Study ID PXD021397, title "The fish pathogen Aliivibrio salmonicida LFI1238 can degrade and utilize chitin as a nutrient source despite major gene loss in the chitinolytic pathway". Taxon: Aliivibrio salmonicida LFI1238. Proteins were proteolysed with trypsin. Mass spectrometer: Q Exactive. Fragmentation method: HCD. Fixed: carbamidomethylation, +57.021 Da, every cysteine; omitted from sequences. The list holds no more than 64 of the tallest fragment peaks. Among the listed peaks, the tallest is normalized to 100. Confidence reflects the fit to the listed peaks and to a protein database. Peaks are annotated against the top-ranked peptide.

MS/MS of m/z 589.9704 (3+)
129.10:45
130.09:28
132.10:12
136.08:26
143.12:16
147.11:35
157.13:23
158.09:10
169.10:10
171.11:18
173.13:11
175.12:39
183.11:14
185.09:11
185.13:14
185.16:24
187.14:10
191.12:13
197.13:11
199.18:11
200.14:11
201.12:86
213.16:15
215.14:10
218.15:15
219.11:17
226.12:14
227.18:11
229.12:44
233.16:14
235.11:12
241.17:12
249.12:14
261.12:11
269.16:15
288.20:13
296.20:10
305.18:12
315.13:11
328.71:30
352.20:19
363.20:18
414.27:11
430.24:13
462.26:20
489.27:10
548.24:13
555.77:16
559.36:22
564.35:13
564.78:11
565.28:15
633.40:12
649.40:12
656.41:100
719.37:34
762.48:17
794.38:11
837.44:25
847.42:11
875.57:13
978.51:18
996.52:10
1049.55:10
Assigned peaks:
y1 +R	175.12
y3 +ST	363.20
y4 +V	462.26
y6 +QE	719.37
y7 +Q	847.42
b2 +ID	229.12
y1-NH3	158.09
a2	201.12
Assignment: IDDFVAFLQQEVSTR (0.90)
Modifications: none | Theoretical neutral mass: 1766.8839 Da | Matched intensity: 22% | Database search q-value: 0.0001 | Protein: Threonine--tRNA ligase (thrS, B6EN34) | Taxon: Aliivibrio salmonicida | Stretches of unproven order: I1-D2, D3-L8, Q10-E11, S13-T14